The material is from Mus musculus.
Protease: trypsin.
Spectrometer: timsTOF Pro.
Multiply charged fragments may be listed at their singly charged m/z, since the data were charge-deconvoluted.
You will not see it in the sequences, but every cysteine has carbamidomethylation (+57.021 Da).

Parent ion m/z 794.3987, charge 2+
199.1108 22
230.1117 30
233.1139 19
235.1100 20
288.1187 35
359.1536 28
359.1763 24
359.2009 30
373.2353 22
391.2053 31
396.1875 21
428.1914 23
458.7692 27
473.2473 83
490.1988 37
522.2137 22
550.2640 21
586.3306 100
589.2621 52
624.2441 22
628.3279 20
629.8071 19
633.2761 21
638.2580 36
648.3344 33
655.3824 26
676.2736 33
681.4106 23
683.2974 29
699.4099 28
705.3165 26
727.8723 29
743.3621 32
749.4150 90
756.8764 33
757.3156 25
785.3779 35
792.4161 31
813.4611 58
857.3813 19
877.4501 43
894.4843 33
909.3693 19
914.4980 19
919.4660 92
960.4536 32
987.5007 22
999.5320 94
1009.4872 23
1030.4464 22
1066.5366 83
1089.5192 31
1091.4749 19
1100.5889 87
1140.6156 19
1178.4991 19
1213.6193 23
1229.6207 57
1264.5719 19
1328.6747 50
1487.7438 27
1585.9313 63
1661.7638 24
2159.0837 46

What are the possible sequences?
VCVETWNLLNPSR - 0.99

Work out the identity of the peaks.
y5 586.33
y8 999.53
y9 1100.59
y4 473.25
y7 813.46
b10 1229.62
b5 589.26
y11 1328.67
int(CVET) 490.20
y3 359.20
y6 699.41
b3 359.18
y6-H2O 681.41

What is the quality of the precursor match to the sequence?
Error in ppm: -2.9 (calculated m/z 794.4010).

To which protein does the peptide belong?
Eukaryotic elongation factor 2 kinase (Eef2k, O08796), residues 480 to 492.

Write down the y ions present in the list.
y3, y4, y5, y6, y7, y8, y9 and y11.

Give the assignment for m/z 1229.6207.
The signal at m/z 1229.6207 is annotated b10: the first 10 residues (VCVETWNLLN), charge 1+.